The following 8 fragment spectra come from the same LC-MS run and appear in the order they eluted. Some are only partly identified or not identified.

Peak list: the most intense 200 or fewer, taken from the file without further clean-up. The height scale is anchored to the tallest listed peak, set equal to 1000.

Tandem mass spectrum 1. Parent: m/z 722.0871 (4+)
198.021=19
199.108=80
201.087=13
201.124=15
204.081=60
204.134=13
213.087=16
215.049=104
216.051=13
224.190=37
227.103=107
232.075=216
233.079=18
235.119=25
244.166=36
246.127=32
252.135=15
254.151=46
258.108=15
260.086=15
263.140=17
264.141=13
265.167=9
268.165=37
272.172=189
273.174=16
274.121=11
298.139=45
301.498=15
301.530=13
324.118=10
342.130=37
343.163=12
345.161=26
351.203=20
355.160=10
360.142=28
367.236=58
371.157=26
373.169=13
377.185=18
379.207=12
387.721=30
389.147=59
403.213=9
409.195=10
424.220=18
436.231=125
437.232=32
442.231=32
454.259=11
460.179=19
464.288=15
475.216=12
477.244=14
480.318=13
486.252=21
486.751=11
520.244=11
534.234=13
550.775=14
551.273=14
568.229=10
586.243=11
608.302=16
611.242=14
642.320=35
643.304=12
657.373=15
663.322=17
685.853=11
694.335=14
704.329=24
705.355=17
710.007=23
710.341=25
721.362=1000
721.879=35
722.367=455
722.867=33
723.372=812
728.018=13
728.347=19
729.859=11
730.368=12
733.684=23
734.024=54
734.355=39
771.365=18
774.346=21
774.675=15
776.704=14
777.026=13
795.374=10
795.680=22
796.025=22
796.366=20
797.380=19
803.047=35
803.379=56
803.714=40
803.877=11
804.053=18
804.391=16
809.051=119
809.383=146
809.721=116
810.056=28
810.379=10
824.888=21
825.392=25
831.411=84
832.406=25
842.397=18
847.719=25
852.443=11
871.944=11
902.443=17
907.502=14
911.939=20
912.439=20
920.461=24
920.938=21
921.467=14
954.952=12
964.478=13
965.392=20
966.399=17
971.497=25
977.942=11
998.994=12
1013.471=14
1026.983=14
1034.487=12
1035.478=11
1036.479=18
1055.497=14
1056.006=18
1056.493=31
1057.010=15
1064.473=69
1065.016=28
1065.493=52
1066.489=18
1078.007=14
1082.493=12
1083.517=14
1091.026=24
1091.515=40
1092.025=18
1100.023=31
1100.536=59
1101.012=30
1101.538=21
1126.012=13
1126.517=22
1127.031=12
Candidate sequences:
1. AC[Carbamidomethyl]LN[Deamidated]PEAGGSSPHFASWQPDRETGRR selected as M+1 (confidence 65%)
2. AC[Carbamidomethyl]LNPEAGGSSPHFASWQ[Deamidated]PDRETGRR selected as M+1 (confidence 5%)
Measured neutral mass: 2884.319 Da (M+1 peak)
Peak assignments under the best match: 232.075 is b2; 809.383 is y22³⁺+i; 436.231 is y7-H2O²⁺; 809.051 is y22³⁺; 809.721 is y22³⁺+2i; 204.081 is a2; 389.147 is int(C[Carbamidomethyl]LN[Deamidated]); 734.024 is y20³⁺+i; 298.139 is int(PEA); 1091.515 is y20-NH3²⁺; 734.355 is y20³⁺+2i; 342.130 is int(N[Deamidated]PE); 642.320 is y10-NH3²⁺; 1100.023 is y20²⁺; 387.721 is y6²⁺; 810.056 is y22³⁺+3i; 345.161 is b3; 710.341 is y19³⁺+i; 1091.026 is y20-H2O²⁺; 920.461 is y15²⁺; 710.007 is y19³⁺; 733.684 is y20³⁺; 911.939 is y15-NH3²⁺; 912.439 is y15-NH3²⁺+i; 460.179 is b4; 1056.006 is y19-H2O²⁺+i; 233.079 is b2+i; 1092.025 is y20-NH3²⁺+i; 258.108 is int(EAG); 1055.497 is y19-H2O²⁺; 1026.983 is y18-H2O²⁺; 776.704 is y21³⁺; 694.335 is y11²⁺; 379.207 is y6-NH3²⁺; 954.952 is y16-H2O²⁺; 729.859 is y12²⁺; 871.944 is y14²⁺; 355.160 is int(PEAG); 324.118 is int(N[Deamidated]PE-H2O)

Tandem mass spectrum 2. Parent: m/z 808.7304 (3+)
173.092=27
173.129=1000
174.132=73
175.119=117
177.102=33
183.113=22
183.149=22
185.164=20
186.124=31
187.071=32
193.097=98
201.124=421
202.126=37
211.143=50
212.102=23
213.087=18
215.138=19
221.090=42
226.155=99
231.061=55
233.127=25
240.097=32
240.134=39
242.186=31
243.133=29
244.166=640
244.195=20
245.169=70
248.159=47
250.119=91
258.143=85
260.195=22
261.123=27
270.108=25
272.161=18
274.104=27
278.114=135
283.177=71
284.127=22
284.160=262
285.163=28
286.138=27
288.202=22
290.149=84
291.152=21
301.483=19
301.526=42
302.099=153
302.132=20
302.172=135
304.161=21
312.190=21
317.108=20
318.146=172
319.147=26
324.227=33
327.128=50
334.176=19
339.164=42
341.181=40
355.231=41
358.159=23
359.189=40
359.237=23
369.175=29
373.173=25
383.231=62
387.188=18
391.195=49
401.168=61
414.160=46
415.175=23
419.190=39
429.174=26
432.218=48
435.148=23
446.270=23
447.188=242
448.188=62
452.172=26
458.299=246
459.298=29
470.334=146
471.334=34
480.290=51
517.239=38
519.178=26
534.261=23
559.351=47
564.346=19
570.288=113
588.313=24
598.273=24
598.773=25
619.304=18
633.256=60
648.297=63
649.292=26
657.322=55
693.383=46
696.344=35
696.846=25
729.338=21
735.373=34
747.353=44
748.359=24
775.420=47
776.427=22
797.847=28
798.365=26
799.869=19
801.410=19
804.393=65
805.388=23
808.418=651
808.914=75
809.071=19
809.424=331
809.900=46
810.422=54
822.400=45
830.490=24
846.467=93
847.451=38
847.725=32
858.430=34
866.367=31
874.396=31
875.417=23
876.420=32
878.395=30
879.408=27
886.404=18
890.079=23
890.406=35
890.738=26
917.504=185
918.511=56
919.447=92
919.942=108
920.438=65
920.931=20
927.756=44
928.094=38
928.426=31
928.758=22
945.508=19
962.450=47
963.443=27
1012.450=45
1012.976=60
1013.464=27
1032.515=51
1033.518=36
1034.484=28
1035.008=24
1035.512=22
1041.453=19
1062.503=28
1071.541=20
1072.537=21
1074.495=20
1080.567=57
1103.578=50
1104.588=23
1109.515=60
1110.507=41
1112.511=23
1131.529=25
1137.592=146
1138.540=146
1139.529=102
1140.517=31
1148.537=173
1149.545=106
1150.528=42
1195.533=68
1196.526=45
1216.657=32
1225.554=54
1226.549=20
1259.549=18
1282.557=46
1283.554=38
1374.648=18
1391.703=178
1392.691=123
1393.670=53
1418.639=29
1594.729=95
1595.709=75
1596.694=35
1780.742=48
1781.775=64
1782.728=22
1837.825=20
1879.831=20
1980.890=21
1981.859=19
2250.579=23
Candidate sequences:
1. TVTVGEPYE[Carbamidomethyl]PGKFSAFSPNDPK (confidence 65%)
Measured neutral mass: 2423.169 Da
Peak assignments: 173.129 is a2; 244.166 is y2; 201.124 is b2; 284.160 is b3-H2O; 447.188 is int(PYE[Carbamidomethyl]); 1391.703 is y13; 302.172 is b3; 570.288 is y5; 919.942 is y16²⁺+i; 1139.529 is b21²⁺; 226.155 is y2-H2O; 919.447 is y16²⁺; 258.143 is int(TVG); 174.132 is a2+i; 283.177 is int(PGK); 245.169 is y2+i; 804.393 is y7; 920.438 is y16²⁺+2i; 448.188 is int(PYE[Carbamidomethyl])+i; 383.231 is b4-H2O; 1109.515 is y10; 657.322 is y6; 327.128 is int(PND); 962.450 is y9; 414.160 is int(SPND); 359.189 is y3; 341.181 is y3-H2O; 240.134 is int(TVG-H2O); 202.126 is b2+i; 696.344 is y13²⁺; 285.163 is b3-H2O+i; 286.138 is int(VGE); 429.174 is int(PYE[Carbamidomethyl]-H2O); 696.846 is y13²⁺+i; 588.313 is int(PGKFSA); 1112.511 is y20²⁺; 875.417 is y8; 183.113 is b2-H2O; 284.127 is int(GEP); 1374.648 is y13-NH3; 619.304 is y11²⁺; 387.188 is int(TVGE)

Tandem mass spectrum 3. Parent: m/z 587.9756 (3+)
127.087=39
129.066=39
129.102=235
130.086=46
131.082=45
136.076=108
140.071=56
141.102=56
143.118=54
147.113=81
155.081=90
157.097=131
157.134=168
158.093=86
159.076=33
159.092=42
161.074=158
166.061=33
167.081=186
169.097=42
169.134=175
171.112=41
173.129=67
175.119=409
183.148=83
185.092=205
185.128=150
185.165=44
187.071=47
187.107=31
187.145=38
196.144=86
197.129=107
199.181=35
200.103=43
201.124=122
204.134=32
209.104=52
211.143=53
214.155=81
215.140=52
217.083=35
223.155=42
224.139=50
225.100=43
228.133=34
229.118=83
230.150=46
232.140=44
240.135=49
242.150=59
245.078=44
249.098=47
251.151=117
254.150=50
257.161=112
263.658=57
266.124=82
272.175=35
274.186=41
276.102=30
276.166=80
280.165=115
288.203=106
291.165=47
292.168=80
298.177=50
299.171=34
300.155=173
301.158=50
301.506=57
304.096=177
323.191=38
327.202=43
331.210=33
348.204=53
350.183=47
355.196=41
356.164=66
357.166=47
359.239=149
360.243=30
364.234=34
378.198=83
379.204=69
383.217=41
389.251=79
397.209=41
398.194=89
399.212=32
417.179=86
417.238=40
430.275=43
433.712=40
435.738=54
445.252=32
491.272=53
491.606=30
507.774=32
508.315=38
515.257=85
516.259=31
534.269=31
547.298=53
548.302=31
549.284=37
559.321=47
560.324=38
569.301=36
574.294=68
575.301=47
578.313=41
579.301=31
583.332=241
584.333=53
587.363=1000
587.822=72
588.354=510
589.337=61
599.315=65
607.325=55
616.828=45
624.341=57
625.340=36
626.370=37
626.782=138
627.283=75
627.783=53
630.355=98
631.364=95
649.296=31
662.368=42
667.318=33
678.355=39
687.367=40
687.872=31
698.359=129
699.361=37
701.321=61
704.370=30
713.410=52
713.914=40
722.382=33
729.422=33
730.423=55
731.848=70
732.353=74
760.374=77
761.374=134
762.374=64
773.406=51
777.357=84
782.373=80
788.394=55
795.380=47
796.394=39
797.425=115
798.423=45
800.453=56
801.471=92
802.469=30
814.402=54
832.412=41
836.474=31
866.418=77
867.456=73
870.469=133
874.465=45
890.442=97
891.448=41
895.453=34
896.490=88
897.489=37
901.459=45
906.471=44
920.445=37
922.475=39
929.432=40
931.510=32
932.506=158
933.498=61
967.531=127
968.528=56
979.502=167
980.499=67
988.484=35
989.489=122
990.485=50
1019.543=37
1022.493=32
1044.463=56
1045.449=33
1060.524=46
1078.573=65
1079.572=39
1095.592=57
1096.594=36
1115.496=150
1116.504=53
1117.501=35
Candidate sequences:
1. [Carbamidomethyl]-MDLLHQAVVDGHITR (confidence 65%)
2. MD[Carbamidomethyl]LLHQAVVDGHITR (confidence 5%)
Measured neutral mass: 1760.905 Da
Peak assignments under the best match: 175.119 is y1; 583.332 is y5; 304.096 is b2; 161.074 is a1; 698.359 is y6; 967.531 is y9; 797.425 is y7; 398.194 is b6²⁺; 896.490 is y8; 158.093 is y1-NH3; 417.179 is b3; 292.168 is y5²⁺; 276.166 is y2; 389.251 is y3; 866.418 is b7; 1078.573 is y10-NH3; 1095.592 is y10; 263.658 is y4²⁺; 968.528 is y9+i; 584.333 is y5+i; 795.380 is b6; 798.423 is y7+i; 616.828 is y11²⁺; 433.712 is b7²⁺; 1079.572 is y10-NH3+i; 897.489 is y8+i; 699.361 is y6+i; 1096.594 is y10+i; 364.234 is int(LLH); 299.171 is int(QAV); 667.318 is b5; 399.212 is y7²⁺; 276.102 is a2

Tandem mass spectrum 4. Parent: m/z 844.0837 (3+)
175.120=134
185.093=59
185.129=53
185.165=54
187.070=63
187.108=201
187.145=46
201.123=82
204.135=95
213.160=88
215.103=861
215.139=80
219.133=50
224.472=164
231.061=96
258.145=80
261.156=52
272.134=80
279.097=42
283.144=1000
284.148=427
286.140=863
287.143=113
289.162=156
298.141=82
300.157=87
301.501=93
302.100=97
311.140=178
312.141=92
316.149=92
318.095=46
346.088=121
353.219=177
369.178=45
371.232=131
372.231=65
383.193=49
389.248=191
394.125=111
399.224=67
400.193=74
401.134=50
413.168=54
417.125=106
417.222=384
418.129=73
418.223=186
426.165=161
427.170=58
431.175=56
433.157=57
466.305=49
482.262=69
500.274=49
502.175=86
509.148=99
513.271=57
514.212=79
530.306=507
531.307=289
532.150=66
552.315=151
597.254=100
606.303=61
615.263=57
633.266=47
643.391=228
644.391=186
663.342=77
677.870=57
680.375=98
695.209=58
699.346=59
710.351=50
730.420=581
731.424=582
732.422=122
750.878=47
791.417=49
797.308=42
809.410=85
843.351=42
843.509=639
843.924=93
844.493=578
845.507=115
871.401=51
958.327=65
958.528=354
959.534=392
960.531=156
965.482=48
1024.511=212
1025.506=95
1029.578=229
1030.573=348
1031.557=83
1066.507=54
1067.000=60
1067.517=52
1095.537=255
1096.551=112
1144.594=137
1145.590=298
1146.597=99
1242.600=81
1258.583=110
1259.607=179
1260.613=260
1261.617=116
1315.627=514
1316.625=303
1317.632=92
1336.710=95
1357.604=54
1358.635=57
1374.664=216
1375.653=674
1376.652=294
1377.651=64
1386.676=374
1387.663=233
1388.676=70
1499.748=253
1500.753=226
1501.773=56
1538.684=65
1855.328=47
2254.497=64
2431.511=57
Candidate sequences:
1. VDALTTDDSILAGYASQEQYKGK[Carbamidomethyl] (confidence 65%)
2. VDALTTDDSILAGYASQEQYK[Carbamidomethyl]GK (confidence 10%)
Measured neutral mass: 2529.229 Da
Peak assignments under the best match: 286.140 is b3; 215.103 is b2; 1315.627 is y11; 1386.676 is y12; 1316.625 is y11+i; 1095.537 is y9; 1499.748 is y13; 1500.753 is y13+i; 1024.511 is y8; 187.108 is a2; 389.248 is y3; 552.315 is y4; 1144.594 is b11; 371.232 is a4; 287.143 is b3+i; 680.375 is y5; 204.135 is y1; 1025.506 is y8+i; 316.149 is int(DSI); 1317.632 is y11+2i; 300.157 is int(DAL); 809.410 is y6; 298.141 is int(DSI-H2O); 258.145 is a3; 663.342 is y5-NH3; 482.262 is b5-H2O; 399.224 is b4; 1067.000 is y19²⁺+i; 433.157 is int(TTDD); 431.175 is int(DDSI); 1066.507 is y19²⁺; 261.156 is y2; 791.417 is y6-H2O; 500.274 is b5; 965.482 is y17²⁺; 318.095 is int(DDS)

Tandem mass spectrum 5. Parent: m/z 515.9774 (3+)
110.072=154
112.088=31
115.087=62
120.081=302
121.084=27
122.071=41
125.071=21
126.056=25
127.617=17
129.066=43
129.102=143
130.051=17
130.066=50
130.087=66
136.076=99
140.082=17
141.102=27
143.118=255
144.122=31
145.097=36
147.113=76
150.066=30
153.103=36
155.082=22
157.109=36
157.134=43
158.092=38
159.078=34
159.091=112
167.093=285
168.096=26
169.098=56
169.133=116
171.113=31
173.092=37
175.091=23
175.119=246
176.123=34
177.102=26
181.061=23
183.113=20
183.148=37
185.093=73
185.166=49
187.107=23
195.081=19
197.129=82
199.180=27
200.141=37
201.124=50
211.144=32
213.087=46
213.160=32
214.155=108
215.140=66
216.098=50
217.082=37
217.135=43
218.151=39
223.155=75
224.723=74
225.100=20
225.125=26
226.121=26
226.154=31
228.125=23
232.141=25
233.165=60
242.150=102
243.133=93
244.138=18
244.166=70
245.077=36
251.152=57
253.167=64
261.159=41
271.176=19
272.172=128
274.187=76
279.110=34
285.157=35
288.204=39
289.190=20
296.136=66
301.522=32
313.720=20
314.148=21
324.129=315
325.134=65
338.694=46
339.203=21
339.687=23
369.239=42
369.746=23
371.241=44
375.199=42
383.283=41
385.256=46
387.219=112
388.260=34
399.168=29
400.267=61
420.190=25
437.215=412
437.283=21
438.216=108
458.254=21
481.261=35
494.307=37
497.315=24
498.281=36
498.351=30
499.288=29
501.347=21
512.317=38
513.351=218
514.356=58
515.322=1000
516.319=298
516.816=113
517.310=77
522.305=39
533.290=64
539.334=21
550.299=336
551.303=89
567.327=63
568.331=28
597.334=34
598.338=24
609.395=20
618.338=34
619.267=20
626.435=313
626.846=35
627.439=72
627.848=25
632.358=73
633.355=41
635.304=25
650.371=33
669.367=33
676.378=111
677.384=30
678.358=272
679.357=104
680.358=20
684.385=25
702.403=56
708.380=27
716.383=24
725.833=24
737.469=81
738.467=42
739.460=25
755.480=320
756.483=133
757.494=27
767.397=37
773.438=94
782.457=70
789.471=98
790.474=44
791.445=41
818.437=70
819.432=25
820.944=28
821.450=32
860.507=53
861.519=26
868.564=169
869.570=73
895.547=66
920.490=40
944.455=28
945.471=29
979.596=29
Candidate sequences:
1. [Carbamidomethyl]-HEILQLELLRPK (confidence 40%)
2. H[Carbamidomethyl]EILQLELLRPK (confidence 20%)
3. HE[Carbamidomethyl]ILQLELLRPK (confidence 10%)
Measured neutral mass: 1544.910 Da
Peak assignments under the best match: 437.215 is b3; 550.299 is b4; 755.480 is y6; 324.129 is b2; 626.435 is y5; 167.093 is a1; 678.358 is b5; 513.351 is y4; 868.564 is y7; 110.072 is imm(H); 129.102 is y1-H2O; 756.483 is y6+i; 387.219 is b6-H2O²⁺; 438.216 is b3+i; 214.155 is int(LQ-CO); 679.357 is b5+i; 242.150 is int(LQ); 773.438 is b6-H2O; 243.133 is int(EI); 551.303 is b4+i; 737.469 is y6-H2O; 147.113 is y1; 869.570 is y7+i; 627.439 is y5+i; 244.166 is y2; 296.136 is a2; 130.087 is y1-NH3; 215.140 is int(EI-CO); 325.134 is b2+i; 400.267 is y3; 514.356 is y4+i; 738.467 is y6-H2O+i; 369.239 is y6-H2O²⁺; 791.445 is b6; 920.490 is b7; 522.305 is a4; 512.317 is int(ELLR); 226.154 is y2-H2O; 112.088 is imm(R-NH3); 979.596 is y8-NH3; 225.125 is int(EI-H2O); 168.096 is a1+i; 339.687 is b5²⁺; 313.720 is y5²⁺; 680.358 is b5+2i; 244.138 is int(EI)+i

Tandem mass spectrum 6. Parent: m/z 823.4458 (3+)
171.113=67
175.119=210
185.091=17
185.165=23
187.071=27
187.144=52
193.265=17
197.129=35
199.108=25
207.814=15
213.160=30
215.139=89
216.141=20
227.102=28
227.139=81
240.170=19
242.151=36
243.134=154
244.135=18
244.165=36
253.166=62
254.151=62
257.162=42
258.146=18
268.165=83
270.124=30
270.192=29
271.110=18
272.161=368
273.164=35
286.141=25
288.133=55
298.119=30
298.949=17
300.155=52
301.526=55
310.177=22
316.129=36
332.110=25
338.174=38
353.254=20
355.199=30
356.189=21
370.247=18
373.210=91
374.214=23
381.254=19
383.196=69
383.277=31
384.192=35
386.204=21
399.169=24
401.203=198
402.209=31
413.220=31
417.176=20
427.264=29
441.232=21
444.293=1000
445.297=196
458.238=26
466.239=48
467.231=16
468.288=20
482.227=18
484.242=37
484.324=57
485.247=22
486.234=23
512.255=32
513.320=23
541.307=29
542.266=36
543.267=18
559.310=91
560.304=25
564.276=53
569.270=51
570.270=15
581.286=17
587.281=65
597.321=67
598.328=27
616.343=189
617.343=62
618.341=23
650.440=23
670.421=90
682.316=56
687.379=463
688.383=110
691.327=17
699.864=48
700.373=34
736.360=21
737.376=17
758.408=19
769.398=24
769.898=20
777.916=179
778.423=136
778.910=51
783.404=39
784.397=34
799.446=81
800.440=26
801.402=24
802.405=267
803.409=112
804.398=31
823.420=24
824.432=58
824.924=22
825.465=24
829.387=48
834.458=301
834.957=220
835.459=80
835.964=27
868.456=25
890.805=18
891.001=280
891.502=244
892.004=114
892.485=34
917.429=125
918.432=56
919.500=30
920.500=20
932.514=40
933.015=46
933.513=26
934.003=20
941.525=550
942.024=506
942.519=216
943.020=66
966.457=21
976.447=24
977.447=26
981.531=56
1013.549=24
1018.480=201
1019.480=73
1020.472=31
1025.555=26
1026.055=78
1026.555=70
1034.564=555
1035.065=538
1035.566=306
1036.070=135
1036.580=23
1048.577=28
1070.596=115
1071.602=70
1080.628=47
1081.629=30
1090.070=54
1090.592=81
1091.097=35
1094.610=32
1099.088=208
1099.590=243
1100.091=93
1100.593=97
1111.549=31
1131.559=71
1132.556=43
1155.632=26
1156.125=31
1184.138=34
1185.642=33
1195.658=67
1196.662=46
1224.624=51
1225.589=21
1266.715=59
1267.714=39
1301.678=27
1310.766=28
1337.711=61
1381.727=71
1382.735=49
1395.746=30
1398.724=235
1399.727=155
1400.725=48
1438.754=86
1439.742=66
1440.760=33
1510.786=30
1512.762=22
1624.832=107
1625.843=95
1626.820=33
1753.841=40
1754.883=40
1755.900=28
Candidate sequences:
1. TGLEWTILRPGILTDDAGN[Deamidated]GLVR (confidence 99%)
Modified residues: deamidation on N19
Explained intensity: 77%
Bond coverage: 18 of 22
Measured neutral mass: 2467.316 Da
Peak assignments: 444.293 is y4; 1034.564 is y19²⁺; 941.525 is y18²⁺; 1035.065 is y19²⁺+i; 942.024 is y18²⁺+i; 687.379 is y7; 272.161 is b3; 1035.566 is y19²⁺+2i; 834.458 is y16²⁺; 891.001 is y17²⁺; 802.405 is y8; 891.502 is y17²⁺+i; 1099.590 is y20²⁺+i; 1398.724 is y14; 834.957 is y16²⁺+i; 942.519 is y18²⁺+2i; 175.119 is y1; 1099.088 is y20²⁺; 1018.480 is y10; 401.203 is b4; 445.297 is y4+i; 616.343 is y6; 777.916 is y15²⁺; 1399.727 is y14+i; 243.134 is int(LE); 778.423 is y15²⁺+i; 1036.070 is y19²⁺+3i; 917.429 is y9; 1070.596 is b9; 892.004 is y17²⁺+2i; 803.409 is y8+i; 688.383 is y7+i; 1100.593 is y20²⁺+3i; 1100.091 is y20²⁺+2i; 373.210 is a4; 215.139 is int(TI); 268.165 is int(PGI); 835.459 is y16²⁺+2i; 1026.055 is y19-NH3²⁺; 1019.480 is y10+i; 1131.559 is y11; 1071.602 is b9+i; 1026.555 is y19-NH3²⁺+i; 383.196 is b4-H2O; 597.321 is int(PGILTD); 171.113 is int(GL); 943.020 is y18²⁺+3i; 587.281 is b5; 617.343 is y6+i; 254.151 is b3-H2O; 484.324 is int(TILR); 918.432 is y9+i; 288.133 is int(WT); 1090.070 is y20-H2O²⁺; 300.155 is int(GLE); 187.144 is int(TI-CO); 569.270 is b5-H2O; 699.864 is y14²⁺; 1400.725 is y14+2i; 933.015 is y18-H2O²⁺+i; 1132.556 is y11+i; 257.162 is y2-NH3; 932.514 is y18-H2O²⁺; 783.404 is b7-H2O; 244.165 is a3; 316.129 is int(EW); 273.164 is b3+i; 197.129 is int(TI-H2O); 1184.138 is y22²⁺; 784.397 is y8-H2O; 1156.125 is y21²⁺+i; 383.277 is int(ILR); 402.209 is b4+i; 213.160 is int(LV); 270.124 is int(WT-H2O); 298.119 is int(EW-H2O); 427.264 is y4-NH3; 270.192 is int(LR); 598.328 is int(PGILTD)+i; 835.964 is y16²⁺+3i; 1301.678 is y13; 187.071 is int(DA); 1025.555 is y19-H2O²⁺; 933.513 is y18-H2O²⁺+2i; 1155.632 is y21²⁺; 286.141 is int(N[Deamidated]GL); 332.110 is int(TDD); 769.398 is y15-NH3²⁺; 399.169 is int(EWT-H2O); 374.214 is a4+i; 486.234 is int(GLEW); 618.341 is y6+2i; 185.165 is int(LV-CO); 216.141 is int(TI)+i; 769.898 is y15-NH3²⁺+i; 417.176 is int(EWT); 370.247 is y3-NH3; 244.135 is int(LE)+i; 570.270 is b5-H2O+i

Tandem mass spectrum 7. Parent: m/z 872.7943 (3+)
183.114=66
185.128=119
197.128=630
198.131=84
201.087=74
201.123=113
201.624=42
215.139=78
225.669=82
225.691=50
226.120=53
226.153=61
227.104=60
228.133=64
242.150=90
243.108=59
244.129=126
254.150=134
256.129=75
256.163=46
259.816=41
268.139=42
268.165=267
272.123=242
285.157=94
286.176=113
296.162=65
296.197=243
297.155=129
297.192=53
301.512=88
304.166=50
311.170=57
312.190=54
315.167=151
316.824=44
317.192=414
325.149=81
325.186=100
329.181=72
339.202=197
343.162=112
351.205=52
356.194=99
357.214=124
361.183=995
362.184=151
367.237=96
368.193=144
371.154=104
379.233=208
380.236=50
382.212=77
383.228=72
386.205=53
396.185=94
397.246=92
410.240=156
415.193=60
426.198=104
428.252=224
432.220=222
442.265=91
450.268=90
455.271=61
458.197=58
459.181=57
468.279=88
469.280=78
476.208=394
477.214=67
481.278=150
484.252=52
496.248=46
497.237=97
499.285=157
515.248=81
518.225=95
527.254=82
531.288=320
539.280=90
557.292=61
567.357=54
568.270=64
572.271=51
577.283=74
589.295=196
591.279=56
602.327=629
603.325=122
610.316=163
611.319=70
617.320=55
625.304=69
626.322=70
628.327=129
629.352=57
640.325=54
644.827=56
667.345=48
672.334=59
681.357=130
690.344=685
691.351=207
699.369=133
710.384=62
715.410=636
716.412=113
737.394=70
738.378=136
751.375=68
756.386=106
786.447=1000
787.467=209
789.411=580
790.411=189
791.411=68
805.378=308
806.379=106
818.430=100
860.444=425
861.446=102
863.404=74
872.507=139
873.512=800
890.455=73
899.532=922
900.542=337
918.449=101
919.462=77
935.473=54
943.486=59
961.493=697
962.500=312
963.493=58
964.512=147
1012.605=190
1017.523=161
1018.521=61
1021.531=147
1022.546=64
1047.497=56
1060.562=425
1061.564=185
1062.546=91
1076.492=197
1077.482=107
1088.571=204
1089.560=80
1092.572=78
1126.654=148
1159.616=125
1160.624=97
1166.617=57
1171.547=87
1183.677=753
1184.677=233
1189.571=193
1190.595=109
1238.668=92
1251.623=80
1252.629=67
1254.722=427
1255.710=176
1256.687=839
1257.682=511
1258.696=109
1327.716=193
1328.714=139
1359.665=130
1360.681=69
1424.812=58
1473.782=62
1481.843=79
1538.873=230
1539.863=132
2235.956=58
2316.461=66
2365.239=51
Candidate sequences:
1. AAEPGTSTFVDLVAPVVTAVTLN[Deamidated]GER selected as M+1 (confidence 30%)
Measured neutral mass: 2615.361 Da (M+1 peak)
Peak assignments: 361.183 is y3; 1256.687 is y12; 961.493 is y9; 690.344 is y6; 789.411 is y7; 1257.682 is y12+i; 1060.562 is y10; 860.444 is y8; 476.208 is y4; 962.500 is y9+i; 268.165 is int(VAP); 296.197 is int(PVV); 272.123 is b3; 691.351 is y6+i; 1076.492 is b11; 589.295 is y5; 1189.571 is b12; 1327.716 is y13; 790.411 is y7+i; 1061.564 is y10+i; 362.184 is y3+i; 1328.714 is y13+i; 1359.665 is b14; 244.129 is a3; 1159.616 is y11; 343.162 is int(PGTS); 1258.696 is y12+2i; 426.198 is b5; 861.446 is y8+i; 1160.624 is y11+i; 397.246 is int(PVVT); 1238.668 is y12-H2O; 468.279 is int(PVVTA); 1171.547 is b12-H2O; 527.254 is b6; 256.129 is int(PGT); 791.411 is y7+2i; 477.214 is y4+i; 672.334 is y6-H2O; 943.486 is y9-H2O; 458.197 is y4-H2O; 459.181 is y4-NH3; 591.279 is int(PGTSTF); 386.205 is y7-H2O²⁺; 572.271 is y5-NH3; 304.166 is y2

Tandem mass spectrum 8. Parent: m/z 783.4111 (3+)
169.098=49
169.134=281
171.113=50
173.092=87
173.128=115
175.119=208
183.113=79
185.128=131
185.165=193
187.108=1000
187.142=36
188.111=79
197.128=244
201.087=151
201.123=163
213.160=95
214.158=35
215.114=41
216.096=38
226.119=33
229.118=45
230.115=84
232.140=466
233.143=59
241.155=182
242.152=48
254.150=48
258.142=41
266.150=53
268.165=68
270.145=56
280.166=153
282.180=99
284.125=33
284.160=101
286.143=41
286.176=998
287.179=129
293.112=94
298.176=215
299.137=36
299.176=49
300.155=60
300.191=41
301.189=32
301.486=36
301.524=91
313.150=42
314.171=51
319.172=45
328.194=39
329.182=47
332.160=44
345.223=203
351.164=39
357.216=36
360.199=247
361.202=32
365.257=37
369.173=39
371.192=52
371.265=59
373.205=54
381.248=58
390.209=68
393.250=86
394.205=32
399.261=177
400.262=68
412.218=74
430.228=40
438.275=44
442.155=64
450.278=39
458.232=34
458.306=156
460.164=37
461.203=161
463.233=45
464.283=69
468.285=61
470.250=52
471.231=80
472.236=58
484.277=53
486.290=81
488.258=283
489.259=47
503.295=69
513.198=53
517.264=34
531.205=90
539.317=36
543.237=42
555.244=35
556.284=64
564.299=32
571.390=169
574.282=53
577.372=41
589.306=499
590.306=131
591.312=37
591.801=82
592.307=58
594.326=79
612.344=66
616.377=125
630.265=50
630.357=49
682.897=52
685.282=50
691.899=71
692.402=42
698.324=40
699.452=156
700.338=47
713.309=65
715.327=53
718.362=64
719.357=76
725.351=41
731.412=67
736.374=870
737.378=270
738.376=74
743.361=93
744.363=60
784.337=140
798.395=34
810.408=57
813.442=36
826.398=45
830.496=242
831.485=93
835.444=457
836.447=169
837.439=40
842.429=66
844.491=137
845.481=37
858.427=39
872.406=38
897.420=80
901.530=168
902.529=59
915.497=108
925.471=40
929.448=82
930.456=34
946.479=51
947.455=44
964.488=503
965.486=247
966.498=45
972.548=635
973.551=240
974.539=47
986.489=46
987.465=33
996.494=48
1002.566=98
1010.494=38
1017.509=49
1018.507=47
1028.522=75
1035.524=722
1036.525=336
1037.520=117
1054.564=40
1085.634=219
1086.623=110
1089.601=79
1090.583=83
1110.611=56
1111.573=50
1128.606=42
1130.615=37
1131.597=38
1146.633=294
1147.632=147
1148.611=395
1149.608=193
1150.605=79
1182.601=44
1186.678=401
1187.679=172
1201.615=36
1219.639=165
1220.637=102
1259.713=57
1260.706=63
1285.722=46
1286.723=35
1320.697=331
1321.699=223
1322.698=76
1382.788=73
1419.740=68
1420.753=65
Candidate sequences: none found
Measured neutral mass: 2347.211 Da

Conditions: Organism: Streptomyces peucetius subsp. caesius. enzyme=trypsin. Acquisition details: instrument Q Exactive HF, fragmentation HCD.